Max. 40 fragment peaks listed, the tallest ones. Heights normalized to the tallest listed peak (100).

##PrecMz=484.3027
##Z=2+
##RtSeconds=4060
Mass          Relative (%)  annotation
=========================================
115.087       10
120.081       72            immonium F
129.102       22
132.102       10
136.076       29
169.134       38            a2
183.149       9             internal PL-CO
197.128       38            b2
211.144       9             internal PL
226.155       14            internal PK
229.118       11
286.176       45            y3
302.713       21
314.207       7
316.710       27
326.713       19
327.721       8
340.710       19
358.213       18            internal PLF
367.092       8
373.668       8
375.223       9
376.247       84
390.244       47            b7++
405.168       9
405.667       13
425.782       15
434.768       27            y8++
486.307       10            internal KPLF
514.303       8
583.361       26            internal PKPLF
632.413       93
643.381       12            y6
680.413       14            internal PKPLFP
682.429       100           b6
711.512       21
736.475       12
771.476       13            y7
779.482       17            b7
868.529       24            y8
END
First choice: VPKPLFPVA
Conf.: 0.99
Chemical formula: C49H78N10O10 | Calculated monoisotopic mass: 966.5902 Da | Share of listed intensity explained: 54% | Backbone bonds with an ion: 5 of 8 | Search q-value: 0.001 | Species: Homo sapiens | Residues the ladder does not order: P4-F6, V8-A9

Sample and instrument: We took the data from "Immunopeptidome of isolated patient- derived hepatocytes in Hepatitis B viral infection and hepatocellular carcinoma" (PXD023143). This one is from Homo sapiens. Measurement was carried out with no protease digestion. MS2 spectra: HCD, acquired on Orbitrap Fusion Lumos.